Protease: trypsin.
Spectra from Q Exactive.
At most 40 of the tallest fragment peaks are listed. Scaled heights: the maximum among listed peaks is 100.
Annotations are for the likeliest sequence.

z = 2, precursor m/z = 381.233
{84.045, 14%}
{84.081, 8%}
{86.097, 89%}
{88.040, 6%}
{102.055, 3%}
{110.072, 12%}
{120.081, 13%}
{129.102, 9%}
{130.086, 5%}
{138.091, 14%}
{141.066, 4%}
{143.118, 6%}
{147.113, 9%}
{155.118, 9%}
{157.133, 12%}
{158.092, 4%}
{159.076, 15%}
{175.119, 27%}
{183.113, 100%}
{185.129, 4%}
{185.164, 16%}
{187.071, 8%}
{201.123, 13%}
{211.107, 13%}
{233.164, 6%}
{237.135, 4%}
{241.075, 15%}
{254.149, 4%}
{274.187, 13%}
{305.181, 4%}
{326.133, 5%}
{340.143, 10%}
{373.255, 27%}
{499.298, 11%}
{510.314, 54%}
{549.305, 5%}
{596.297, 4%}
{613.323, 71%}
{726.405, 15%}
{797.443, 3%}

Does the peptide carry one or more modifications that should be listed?
None.

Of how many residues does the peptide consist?
It contains 7 residues.

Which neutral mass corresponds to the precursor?
(m/z − 1.00728) × 2 = 760.451 Da.

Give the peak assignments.
m/z 84.081: imm. K-NH3
m/z 86.097: imm. L/I
m/z 129.102: y1-H2O
m/z 130.086: y1-NH3
m/z 147.113: y1
m/z 185.164: a2
m/z 201.123: y2-NH3
m/z 305.181: y3
m/z 549.305: y5

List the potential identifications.
VLMLSAK, 0.90
Likely co-fragmented peptide: EVDAICHVVR/3 at m/z 380.87, with y1 175.119, y2 274.187, y3 373.255, y4 510.314, y5 613.323, y6 726.405, y7 797.443